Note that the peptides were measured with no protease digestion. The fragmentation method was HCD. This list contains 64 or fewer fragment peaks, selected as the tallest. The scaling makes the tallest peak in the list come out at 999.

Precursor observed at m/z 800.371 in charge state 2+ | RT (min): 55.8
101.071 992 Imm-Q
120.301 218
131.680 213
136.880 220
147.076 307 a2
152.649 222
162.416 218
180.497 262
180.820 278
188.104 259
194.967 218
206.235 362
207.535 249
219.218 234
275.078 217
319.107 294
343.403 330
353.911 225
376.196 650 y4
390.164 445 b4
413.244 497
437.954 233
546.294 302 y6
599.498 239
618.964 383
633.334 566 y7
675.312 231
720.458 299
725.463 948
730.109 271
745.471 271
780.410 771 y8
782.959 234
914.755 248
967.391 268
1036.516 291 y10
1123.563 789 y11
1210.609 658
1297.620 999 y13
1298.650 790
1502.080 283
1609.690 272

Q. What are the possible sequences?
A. SSQSSSQQFSGIGRSG
Assignment confidence: secure
Alternative assignments: n/a

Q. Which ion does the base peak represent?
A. Peak at m/z 1297.620, assigned y13: the last 13 residues (SSSQQFSGIGRSG), charge 1+.

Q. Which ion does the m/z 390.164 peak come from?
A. m/z 390.164 is labelled b4, which refers to the first 4 residues (SSQS), charge 1+.